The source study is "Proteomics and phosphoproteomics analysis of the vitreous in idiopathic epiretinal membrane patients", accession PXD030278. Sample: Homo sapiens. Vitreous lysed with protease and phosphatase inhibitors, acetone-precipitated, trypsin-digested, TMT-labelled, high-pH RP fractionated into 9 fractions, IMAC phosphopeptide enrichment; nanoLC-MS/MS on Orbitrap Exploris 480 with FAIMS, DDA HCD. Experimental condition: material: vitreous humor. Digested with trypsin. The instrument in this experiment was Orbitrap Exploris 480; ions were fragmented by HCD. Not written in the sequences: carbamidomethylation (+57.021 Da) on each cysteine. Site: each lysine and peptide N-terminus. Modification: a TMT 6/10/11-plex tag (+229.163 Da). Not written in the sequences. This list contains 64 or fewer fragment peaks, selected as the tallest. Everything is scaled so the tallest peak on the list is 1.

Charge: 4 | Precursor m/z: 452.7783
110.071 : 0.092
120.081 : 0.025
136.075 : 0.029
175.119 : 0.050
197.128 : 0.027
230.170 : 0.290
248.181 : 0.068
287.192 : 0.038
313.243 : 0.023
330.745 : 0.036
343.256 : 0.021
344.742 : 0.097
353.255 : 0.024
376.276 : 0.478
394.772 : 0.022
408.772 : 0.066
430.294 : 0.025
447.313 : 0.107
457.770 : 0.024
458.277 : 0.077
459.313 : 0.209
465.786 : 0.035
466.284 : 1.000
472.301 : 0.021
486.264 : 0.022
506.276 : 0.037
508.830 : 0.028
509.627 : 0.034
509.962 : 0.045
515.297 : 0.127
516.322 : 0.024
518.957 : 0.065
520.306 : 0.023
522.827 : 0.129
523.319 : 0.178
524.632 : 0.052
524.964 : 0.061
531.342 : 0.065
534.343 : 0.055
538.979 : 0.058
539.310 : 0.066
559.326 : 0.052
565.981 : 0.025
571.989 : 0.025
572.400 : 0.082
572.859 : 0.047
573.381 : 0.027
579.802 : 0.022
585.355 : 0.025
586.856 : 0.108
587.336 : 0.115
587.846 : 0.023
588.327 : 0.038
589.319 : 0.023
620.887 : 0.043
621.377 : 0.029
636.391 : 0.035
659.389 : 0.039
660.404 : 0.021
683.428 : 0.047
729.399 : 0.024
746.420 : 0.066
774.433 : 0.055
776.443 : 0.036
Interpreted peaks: 466.284 b(4)²⁺ | 376.276 y(1) | 230.170 intact tag | 459.313 y(2)-CH4SO | 522.827 b(5)²⁺ | 586.856 b(6)²⁺ | 344.742 b(2)²⁺ | 572.400 y(3)-CH4SO | 408.772 b(3)²⁺ | 636.391 y(3) | 457.770 b(4)-NH3²⁺
Peptide call: TKQDIQIM(ox)K
How sure: 0.99
Mods: oxidation on M8 | Chemical formula: C71[13C]12H145N16[15N]3O22S | Monoisotopic mass: 1807.0846 Da | Precursor mass error: -0.3 ppm | Bond coverage: 6 of 8 | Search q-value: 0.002 | Protein match: Serine protease inhibitor Kazal-type 4 (SPINK4, O60575) | Location: 74-82 | Taxon: Homo sapiens | Measured neutral mass: 1807.084 Da | Order not fixed by the main ion series: T1-K2, I7-M8